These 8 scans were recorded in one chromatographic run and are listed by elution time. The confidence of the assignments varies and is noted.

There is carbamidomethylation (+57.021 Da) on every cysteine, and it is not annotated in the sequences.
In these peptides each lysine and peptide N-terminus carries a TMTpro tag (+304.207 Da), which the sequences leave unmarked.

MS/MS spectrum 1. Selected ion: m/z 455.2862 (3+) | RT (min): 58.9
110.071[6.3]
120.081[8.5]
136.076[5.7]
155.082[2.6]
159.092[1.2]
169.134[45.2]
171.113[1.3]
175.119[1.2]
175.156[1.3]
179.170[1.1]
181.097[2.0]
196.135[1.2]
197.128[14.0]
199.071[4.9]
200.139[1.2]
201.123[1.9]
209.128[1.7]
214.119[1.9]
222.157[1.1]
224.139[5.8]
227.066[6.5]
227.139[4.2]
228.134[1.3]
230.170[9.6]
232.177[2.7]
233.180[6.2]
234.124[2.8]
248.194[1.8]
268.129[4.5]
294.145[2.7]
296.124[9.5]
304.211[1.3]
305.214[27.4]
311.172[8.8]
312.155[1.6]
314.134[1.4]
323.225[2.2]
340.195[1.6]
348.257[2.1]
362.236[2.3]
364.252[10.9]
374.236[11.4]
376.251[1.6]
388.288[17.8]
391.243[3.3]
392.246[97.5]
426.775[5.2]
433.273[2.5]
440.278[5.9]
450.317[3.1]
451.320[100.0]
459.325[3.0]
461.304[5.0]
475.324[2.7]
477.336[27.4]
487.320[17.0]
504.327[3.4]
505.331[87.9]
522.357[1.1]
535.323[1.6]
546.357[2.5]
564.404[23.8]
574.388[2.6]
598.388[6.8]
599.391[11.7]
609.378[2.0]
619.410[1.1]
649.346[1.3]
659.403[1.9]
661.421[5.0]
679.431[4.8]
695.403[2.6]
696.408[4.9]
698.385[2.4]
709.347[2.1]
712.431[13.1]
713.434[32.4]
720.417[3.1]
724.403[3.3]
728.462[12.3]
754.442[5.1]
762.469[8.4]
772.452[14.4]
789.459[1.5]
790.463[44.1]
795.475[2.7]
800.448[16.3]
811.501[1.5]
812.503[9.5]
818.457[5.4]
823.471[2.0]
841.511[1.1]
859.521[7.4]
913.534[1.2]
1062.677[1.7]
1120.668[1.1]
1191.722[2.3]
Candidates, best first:
  SLPT[-18.0106]DLK (80%)
  SLPTD[-18.0106]LK (10%)
Positional isomers that this scan does not fully resolve.
Fragment assignments (top candidate): 181.097 is PT[-18.0106] internal, 199.071 is T[-18.0106]D internal, 294.145 is T[-18.0106]DL-H2O internal, 296.124 is PT[-18.0106]D internal, 305.214 is intact tag, 312.155 is T[-18.0106]DL internal, 364.252 is a1, 392.246 is b1, 451.320 is y1, 477.336 is a2, 487.320 is b2-H2O, 505.331 is b2, 564.404 is y2, 574.388 is a3, 661.421 is y3-H2O, 679.431 is y3, 762.469 is y4, 772.452 is a5, 800.448 is b5, 841.511 is y5-H2O, 859.521 is y5, 913.534 is b6

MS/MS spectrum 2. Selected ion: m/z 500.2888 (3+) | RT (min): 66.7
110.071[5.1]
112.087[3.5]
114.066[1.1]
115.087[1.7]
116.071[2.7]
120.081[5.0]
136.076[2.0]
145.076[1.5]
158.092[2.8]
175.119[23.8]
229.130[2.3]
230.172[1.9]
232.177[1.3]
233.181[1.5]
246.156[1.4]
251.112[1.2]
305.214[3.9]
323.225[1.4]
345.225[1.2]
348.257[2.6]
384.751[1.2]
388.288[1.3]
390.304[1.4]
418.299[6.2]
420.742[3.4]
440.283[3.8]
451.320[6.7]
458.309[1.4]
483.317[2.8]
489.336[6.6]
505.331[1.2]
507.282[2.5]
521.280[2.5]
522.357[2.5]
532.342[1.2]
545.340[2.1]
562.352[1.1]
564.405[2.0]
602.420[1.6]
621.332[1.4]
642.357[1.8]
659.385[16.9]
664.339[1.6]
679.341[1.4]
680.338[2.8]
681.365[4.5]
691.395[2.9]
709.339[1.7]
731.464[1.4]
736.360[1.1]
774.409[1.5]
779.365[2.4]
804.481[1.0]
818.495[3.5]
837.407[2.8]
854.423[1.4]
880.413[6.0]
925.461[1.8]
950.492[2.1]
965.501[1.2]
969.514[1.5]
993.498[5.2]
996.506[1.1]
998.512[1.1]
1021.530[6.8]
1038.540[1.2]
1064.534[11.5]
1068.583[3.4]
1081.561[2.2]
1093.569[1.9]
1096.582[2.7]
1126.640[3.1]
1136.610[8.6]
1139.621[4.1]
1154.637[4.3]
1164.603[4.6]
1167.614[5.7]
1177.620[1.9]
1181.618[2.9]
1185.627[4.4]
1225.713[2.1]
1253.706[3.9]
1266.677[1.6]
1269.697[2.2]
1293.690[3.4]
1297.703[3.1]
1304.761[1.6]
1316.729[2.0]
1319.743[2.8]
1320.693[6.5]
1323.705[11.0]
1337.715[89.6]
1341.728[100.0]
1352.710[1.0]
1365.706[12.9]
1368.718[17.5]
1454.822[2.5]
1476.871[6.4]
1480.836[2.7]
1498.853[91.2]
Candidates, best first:
  IALTDNSLVAR and a sodium ion in place of a proton (+21.982 Da), position not fixed by the fragments (90%)
Fragment assignments: 112.087 is imm. R-NH3, 158.092 is y1-NH3, 175.119 is y1, 229.130 is y2-NH3, 246.156 is y2, 305.214 is intact tag, 345.225 is y3, 390.304 is a1, 418.299 is b1, 458.309 is y4, 489.336 is b2, 545.340 is y5, 602.420 is b3, 642.357 is y6-NH3, 659.385 is y6, 779.365 is y7-NH3, 880.413 is y8-NH3, 993.498 is y9-NH3, 1064.534 is y10-NH3, 1081.561 is y10, 1126.640 is a8, 1154.637 is b8, 1225.713 is a9, 1253.706 is b9, 1498.853 is prec

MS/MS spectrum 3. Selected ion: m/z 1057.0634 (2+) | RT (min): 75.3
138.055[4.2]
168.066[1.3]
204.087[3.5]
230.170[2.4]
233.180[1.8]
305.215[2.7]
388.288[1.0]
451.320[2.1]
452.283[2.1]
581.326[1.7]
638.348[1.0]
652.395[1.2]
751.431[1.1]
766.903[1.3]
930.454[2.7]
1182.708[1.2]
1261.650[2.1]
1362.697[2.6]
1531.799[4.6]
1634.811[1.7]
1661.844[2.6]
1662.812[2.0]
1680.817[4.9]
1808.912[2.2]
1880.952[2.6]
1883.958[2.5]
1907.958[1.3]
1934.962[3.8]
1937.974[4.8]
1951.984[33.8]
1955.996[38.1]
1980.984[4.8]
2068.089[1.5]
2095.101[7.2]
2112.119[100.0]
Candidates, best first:
  FEGLTGNVQFNEK and a sodium ion in place of a proton (+21.982 Da), position not fixed by the fragments (40%)
  none of these (60%)
Fragment assignments: 305.215 is intact tag, 451.320 is y1, 452.283 is b1, 581.326 is b2, 638.348 is b3, 751.431 is b4, 766.903 is y11^2+, 1261.650 is y8, 1362.697 is y9, 1634.811 is a12, 1661.844 is y12, 1662.812 is b12

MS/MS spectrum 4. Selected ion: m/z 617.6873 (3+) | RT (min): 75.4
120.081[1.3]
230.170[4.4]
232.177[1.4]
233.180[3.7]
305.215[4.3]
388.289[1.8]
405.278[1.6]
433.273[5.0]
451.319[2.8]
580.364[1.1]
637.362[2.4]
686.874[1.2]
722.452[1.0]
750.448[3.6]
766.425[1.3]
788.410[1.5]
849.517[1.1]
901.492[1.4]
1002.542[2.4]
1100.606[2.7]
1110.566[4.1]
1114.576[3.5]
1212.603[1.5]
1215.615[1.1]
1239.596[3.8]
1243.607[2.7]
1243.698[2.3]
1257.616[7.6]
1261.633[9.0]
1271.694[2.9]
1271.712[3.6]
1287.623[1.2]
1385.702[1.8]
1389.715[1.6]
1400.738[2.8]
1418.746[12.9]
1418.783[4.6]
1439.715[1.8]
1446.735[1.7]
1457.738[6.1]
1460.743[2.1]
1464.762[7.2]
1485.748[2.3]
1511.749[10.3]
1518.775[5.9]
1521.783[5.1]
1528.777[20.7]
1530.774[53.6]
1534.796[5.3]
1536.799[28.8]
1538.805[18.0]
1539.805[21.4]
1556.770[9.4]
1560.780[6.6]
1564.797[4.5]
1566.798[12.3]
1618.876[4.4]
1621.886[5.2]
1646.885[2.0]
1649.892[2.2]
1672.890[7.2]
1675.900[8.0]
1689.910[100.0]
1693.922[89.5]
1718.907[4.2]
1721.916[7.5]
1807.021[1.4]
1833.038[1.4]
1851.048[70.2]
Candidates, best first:
  QFGIVTIGEEK with a sodium ion in place of a proton (+21.982 Da); the site is not settled (40%)
  none of these (60%)
Fragment assignments: 120.081 is imm. F, 305.215 is intact tag, 405.278 is a1, 433.273 is b1, 451.319 is y1, 580.364 is y2, 637.362 is b3, 722.452 is a4, 750.448 is b4, 788.410 is y4, 849.517 is b5, 901.492 is y5, 1002.542 is y6, 1243.698 is a9, 1271.694 is b9, 1271.712 is y9, 1400.738 is b10, 1418.783 is y10, 1851.048 is prec

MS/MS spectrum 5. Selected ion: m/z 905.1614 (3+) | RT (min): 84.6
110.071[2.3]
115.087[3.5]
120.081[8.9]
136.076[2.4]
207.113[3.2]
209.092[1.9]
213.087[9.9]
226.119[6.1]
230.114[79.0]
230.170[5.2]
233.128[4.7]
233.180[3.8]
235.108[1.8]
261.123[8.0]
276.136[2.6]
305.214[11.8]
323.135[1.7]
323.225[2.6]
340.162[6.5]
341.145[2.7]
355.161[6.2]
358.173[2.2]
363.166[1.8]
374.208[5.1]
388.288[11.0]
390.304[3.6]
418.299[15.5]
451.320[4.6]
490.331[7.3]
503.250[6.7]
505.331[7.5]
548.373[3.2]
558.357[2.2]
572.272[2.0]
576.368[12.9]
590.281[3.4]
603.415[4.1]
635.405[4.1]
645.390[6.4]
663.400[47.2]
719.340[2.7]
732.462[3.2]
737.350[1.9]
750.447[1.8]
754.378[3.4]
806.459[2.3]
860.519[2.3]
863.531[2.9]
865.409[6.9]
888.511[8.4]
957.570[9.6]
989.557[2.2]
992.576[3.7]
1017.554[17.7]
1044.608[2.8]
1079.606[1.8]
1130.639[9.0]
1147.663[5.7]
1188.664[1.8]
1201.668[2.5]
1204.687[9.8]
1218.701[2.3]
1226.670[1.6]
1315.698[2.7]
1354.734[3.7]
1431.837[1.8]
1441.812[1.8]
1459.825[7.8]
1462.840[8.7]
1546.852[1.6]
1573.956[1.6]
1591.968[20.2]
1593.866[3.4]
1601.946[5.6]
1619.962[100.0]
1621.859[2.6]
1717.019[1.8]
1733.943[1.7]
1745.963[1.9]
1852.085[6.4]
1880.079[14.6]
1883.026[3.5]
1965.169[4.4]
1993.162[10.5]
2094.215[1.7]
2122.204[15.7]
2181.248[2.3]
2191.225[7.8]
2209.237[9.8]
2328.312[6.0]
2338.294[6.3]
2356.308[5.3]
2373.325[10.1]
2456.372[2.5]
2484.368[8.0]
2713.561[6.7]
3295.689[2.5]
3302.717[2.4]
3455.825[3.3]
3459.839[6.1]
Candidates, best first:
  LSASPQELGKPYLESFQPN (99%)
Modifications: only the fixed ones | Order taken from the database: P5-Q6, G9-K10, P18-N19
Fragment assignments: 120.081 is imm. F, 136.076 is imm. Y, 207.113 is SF-CO internal, 213.087 is y2-NH3, 226.119 is PQ internal, 230.114 is y2, 233.128 is PY-CO internal, 235.108 is SF internal, 261.123 is PY internal, 276.136 is FQ internal, 305.214 is intact tag, 340.162 is y3-H2O, 341.145 is y3-NH3, 355.161 is PQE internal, 358.173 is y3, 363.166 is SFQ internal, 374.208 is PYL internal, 390.304 is a1, 418.299 is b1, 490.331 is GK internal, 503.250 is PYLE internal, 505.331 is b2, 548.373 is a3, 558.357 is b3-H2O, 576.368 is b3, 590.281 is PYLES internal, 603.415 is LGK internal, 635.405 is a4, 645.390 is b4-H2O, 663.400 is b4, 732.462 is ELGK internal, 737.350 is PYLESF internal, 750.447 is GKPY internal, 860.519 is a6, 888.511 is b6, 957.570 is PQELGK internal, 989.557 is a7, 1017.554 is b7, 1130.639 is b8, 1591.968 is a10, 1601.946 is b10-H2O, 1619.962 is b10, 1717.019 is b11, 1852.085 is a12, 1880.079 is b12, 1965.169 is a13, 1993.162 is b13, 2094.215 is a14, 2122.204 is b14, 2181.248 is a15, 2191.225 is b15-H2O, 2209.237 is b15, 2328.312 is a16, 2338.294 is b16-H2O, 2356.308 is b16, 2456.372 is a17, 2484.368 is b17

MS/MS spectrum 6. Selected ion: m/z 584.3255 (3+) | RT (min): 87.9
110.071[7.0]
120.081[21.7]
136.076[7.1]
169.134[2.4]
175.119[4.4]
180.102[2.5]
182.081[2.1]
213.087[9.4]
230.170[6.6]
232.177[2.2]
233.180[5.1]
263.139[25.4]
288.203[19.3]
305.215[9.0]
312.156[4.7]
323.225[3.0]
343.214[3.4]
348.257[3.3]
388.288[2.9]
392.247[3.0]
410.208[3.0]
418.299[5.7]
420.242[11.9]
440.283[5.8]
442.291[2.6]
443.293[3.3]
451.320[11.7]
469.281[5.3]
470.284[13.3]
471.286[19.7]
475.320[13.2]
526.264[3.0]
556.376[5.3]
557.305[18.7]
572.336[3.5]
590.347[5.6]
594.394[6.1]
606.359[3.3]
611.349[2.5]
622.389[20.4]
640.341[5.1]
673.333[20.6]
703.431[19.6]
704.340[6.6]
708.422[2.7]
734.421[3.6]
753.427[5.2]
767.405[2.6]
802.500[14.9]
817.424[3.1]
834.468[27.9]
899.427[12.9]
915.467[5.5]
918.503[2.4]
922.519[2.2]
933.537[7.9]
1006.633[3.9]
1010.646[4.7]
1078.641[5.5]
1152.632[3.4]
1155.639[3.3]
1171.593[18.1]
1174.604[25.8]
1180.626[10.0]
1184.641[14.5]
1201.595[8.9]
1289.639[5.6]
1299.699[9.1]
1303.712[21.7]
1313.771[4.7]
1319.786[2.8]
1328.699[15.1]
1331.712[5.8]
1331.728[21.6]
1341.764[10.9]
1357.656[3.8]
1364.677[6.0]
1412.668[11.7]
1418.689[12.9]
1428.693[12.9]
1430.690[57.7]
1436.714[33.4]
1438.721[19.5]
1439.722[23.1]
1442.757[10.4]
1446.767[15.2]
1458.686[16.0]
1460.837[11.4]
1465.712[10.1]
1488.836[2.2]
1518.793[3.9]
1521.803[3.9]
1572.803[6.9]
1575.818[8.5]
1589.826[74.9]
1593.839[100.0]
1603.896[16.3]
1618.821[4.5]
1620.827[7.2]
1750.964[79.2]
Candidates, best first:
  LGFPDVIM[+15.9949]PGDIR isolated at M+1 (85%)
  none of these (15%)
Modifications: oxidation on M8 | Order taken from the database: P4-D5, P9-D11
Fragment assignments: 120.081 is imm. F, 175.119 is y1, 288.203 is y2, 305.215 is intact tag, 418.299 is b1, 475.320 is b2, 557.305 is y5, 594.394 is a3, 622.389 is b3, 640.341 is y6-CH4SO, 704.340 is y6, 753.427 is y7-CH4SO, 817.424 is y7, 834.468 is b5, 933.537 is b6

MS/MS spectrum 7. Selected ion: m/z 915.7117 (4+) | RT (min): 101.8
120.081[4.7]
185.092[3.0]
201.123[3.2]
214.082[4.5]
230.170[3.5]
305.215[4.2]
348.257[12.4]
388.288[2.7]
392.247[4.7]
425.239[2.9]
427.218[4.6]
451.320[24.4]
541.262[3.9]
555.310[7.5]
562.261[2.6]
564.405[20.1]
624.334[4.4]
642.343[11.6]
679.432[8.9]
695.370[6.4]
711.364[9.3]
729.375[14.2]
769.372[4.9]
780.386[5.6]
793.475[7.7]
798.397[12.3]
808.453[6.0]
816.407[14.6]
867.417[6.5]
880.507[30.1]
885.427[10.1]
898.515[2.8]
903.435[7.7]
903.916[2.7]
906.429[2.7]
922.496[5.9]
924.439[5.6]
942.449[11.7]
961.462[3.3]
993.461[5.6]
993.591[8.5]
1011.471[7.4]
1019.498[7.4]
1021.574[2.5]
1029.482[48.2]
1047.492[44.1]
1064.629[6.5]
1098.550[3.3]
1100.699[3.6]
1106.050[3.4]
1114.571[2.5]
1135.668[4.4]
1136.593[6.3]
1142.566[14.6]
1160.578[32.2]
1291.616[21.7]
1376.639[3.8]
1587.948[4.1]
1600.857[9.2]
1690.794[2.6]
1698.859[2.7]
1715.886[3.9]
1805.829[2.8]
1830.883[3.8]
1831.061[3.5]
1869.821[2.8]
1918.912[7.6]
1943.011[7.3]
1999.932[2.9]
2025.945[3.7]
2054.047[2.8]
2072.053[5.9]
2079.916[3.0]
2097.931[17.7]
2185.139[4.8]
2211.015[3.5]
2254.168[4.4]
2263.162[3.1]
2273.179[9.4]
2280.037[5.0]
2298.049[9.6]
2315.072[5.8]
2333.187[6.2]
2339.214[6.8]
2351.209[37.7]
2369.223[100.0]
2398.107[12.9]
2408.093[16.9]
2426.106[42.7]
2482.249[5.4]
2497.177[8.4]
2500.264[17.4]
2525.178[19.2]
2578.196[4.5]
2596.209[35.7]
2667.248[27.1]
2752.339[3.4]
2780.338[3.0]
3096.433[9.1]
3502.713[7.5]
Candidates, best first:
  SYSSSSGSLMPSLENLDLSQVAAISNDLK plus a calcium ion in place of two protons (+37.947 Da), site not determined (90%)
Fragment assignments: 185.092 is PS internal, 201.123 is SL internal, 305.215 is intact tag, 392.247 is b1, 451.320 is y1, 555.310 is b2, 564.405 is y2, 624.334 is b3-H2O, 642.343 is b3, 679.432 is y3, 711.364 is b4-H2O, 729.375 is b4, 793.475 is y4, 798.397 is b5-H2O, 816.407 is b5, 880.507 is y5, 885.427 is b6-H2O, 903.435 is b6, 942.449 is b7-H2O, 993.591 is y6, 1019.498 is a8, 1029.482 is b8-H2O, 1047.492 is b8, 1064.629 is y7, 1135.668 is y8, 1136.593 is y18^2+, 1142.566 is b9-H2O, 1160.578 is b9, 1291.616 is b10, 1869.821 is b15, 2054.047 is y16-H2O, 2072.053 is y16, 2079.916 is b17-H2O, 2097.931 is b17, 2185.139 is y17, 2211.015 is b18, 2254.168 is y18-H2O, 2280.037 is b19-H2O, 2298.049 is b19, 2351.209 is y19-H2O, 2369.223 is y19, 2398.107 is a20, 2408.093 is b20-H2O, 2426.106 is b20, 2482.249 is y20-H2O, 2497.177 is a21, 2500.264 is y20, 2525.178 is b21, 2578.196 is b22-H2O, 2596.209 is b22, 2667.248 is b23, 2752.339 is a24, 2780.338 is b24, 3096.433 is b27

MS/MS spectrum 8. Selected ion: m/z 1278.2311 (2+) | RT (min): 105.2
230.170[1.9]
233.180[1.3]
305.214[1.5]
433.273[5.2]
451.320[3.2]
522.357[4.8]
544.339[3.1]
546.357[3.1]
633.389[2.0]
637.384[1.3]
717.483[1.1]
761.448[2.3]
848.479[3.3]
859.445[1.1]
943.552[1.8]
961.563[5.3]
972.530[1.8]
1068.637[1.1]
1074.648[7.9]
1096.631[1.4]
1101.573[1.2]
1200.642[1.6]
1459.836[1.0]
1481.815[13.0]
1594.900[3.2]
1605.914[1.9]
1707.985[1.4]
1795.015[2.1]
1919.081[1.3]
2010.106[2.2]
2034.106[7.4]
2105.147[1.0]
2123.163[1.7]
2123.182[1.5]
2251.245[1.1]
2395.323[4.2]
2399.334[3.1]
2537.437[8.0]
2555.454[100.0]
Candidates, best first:
  QLSQSLLPAIVELAEDAK, carrying a sodium ion in place of a proton (+21.982 Da) at an undetermined site (90%)
Fragment assignments: 305.214 is intact tag, 433.273 is b1, 451.320 is y1, 522.357 is y2, 546.357 is b2, 633.389 is b3, 637.384 is y3, 761.448 is b4, 848.479 is b5, 943.552 is b6-H2O, 961.563 is b6, 1074.648 is b7, 1101.573 is y7, 1200.642 is y8, 1481.815 is y11, 1594.900 is y12, 1605.914 is b12, 1707.985 is y13, 1795.015 is y14, 1919.081 is b15, 2010.106 is y16, 2034.106 is b16, 2105.147 is b17, 2123.182 is y17, 2555.454 is prec

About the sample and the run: Source organism: Rattus norvegicus. Experimental condition: material: hippocampus; time: aged (70 weeks old at start); tmt mix: ethanol gavage and water gavage rats; fraction: 7. Digested with trypsin. MS used: Q Exactive HF.